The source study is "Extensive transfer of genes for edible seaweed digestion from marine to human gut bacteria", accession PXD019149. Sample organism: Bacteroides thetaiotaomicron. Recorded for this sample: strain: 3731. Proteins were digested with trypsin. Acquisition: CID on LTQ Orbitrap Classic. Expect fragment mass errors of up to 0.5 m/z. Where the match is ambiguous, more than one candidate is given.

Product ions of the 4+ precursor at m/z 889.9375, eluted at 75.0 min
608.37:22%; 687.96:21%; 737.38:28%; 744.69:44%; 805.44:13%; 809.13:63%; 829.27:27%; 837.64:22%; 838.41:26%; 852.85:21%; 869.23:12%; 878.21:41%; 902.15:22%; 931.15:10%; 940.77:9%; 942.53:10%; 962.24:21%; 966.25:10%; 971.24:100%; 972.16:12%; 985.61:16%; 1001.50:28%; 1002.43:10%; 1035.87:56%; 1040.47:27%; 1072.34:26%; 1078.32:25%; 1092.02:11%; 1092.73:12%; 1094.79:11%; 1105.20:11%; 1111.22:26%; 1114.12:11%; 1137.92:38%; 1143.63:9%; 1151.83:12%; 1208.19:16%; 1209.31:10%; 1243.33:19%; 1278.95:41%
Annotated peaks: 608.37 y5; 687.96 b12 2+; 737.38 y6; 744.69 b13 2+; 809.13 b14 2+; 837.64 b15 2+; 838.41 y7; 878.21 y16 2+; 902.15 b16 2+; 942.53 y17 2+; 966.25 b18 2+; 971.24 y18 2+; 985.61 b9; 1001.50 y8; 1002.43 y8 iso1; 1035.87 y19 2+; 1040.47 y28 3+; 1092.02 y20 2+; 1094.79 b20 2+; 1111.22 y30 3+; 1143.63 y10; 1243.33 b23 2+; 1278.95 b24 2+
Best candidate: ILVISDSKEPEYLEGEGAEQILAAYTENM[Oxidation]EAK (99%)
Error: +0.9 ppm
Share of listed intensity explained: 70%
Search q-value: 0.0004
Residues the ladder does not order: V3-I4, S5-E9, P10-Y12, G17-A18, E19-Q20, N28-K32